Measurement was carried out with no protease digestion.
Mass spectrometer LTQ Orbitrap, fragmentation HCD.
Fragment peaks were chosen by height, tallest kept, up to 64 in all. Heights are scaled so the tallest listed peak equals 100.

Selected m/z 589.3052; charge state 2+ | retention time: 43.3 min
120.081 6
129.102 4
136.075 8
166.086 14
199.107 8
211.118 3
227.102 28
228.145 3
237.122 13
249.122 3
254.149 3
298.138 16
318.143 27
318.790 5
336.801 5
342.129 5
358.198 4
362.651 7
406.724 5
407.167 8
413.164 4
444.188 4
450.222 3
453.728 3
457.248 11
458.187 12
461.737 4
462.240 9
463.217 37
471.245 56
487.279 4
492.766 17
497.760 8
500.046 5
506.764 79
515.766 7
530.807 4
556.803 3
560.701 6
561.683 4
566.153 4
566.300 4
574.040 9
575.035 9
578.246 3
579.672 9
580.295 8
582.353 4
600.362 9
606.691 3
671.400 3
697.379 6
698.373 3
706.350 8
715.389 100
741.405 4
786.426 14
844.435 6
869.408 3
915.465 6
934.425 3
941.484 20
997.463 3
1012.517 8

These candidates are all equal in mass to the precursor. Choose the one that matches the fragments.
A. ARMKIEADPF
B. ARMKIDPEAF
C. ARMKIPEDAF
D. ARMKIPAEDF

Answer: B, ARMKIDPEAF.

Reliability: 99%
Peak annotations: 715.389 b6, 506.764 b9 2+, 471.245 b8 2+, 463.217 y4, 227.102 internal-PE, 941.484 b8, 298.138 internal-PEA, 166.086 y1, 237.122 y2, 600.362 b5, 462.240 b8-H2O 2+, 580.295 precursor-H2O 2+, 199.107 internal-PE-CO, 1012.517 b9, 497.760 b9-H2O 2+, 120.081 immonium F, 697.379 b6-H2O, 406.724 b7 2+, 342.129 internal-DPE, 413.164 internal-DPEA, 582.353 b5-H2O, 358.198 b6 2+, 487.279 b4, 211.118 b2-NH3, 578.246 y5, 228.145 b2